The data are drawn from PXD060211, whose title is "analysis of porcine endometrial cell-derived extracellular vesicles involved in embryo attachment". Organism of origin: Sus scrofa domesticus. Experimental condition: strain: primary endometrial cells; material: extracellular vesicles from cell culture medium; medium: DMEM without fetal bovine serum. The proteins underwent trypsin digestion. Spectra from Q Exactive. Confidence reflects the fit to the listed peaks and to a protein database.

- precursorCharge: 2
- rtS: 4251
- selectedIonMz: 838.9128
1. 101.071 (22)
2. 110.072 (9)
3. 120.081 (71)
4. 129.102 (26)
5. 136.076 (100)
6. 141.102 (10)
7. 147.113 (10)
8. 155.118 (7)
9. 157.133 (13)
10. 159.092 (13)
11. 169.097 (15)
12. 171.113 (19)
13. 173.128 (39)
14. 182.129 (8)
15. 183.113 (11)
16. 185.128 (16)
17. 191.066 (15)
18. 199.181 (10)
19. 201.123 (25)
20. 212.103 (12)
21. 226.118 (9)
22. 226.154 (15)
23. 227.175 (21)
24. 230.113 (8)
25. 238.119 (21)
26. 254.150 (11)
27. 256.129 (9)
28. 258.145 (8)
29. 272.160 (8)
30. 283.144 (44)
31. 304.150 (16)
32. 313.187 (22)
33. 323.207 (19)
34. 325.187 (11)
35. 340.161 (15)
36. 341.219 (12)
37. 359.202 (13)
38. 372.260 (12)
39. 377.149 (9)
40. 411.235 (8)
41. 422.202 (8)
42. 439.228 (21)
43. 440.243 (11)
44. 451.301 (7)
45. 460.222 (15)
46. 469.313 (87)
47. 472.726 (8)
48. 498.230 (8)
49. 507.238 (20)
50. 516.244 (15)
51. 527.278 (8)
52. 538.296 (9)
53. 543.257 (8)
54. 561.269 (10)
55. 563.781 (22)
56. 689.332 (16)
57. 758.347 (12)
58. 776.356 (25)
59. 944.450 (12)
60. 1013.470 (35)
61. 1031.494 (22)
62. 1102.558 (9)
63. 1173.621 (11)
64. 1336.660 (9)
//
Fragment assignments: y2 +GD = 191.07 | y3 +L = 304.15 | b2 +AI = 185.13 | b3 +Q = 313.19 | b4 +M(ox) = 460.22 | b5 +T = 561.27 | b6 +Q = 689.33 | b7 +S = 776.36 | b9 +PA = 944.45 | b5-H2O = 543.26 | b7-H2O = 758.35 | b10-H2O = 1013.47 | a2 = 157.13 | internal-AAS-H2O = 212.10 | internal-AAS = 230.11 | internal-SPA-H2O = 238.12 | internal-ASL-H2O = 254.15 | internal-SPA = 256.13 | internal-SLG = 258.15 | internal-ASL = 272.16 | internal-QM(ox)T = 377.15 | Imm-Q = 101.07
Putative IDs:
1. AIQM(ox)TQSPASLAASLGD (almost certain, 99%)
Mods: oxidation on M4
Intensity explained: 28%
Bonds covered: 9 of 16
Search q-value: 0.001
Neutral mass: 1675.811 Da
Cleavage: one end was not made by the enzyme